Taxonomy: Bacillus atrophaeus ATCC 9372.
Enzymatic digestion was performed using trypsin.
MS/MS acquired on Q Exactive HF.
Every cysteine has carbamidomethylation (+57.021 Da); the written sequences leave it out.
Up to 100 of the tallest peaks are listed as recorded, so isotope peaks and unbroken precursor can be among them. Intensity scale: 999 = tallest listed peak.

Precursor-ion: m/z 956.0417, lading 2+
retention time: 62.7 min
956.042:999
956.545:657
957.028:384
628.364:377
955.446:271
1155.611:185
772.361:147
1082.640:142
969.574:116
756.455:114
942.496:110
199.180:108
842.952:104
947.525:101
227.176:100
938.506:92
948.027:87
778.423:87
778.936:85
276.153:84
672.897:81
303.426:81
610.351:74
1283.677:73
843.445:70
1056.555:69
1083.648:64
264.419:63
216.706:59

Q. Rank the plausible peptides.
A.
* LLETDEKLNVKPALAEK: 99%

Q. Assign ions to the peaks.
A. 628.364 y6; 1155.611 b10; 1082.640 y10; 969.574 y9; 756.455 y7; 942.496 b8; 199.180 a2; 842.952 y15++; 947.525 precursor-NH3++; 227.176 b2; 948.027 precursor-NH3++ isotope; 778.423 y14++; 276.153 y2; 610.351 y6-H2O; 1056.555 b9; 1083.648 y10 isotope

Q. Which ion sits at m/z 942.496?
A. The signal at m/z 942.496 is annotated b8: the first 8 residues (LLETDEKL), charge 1+.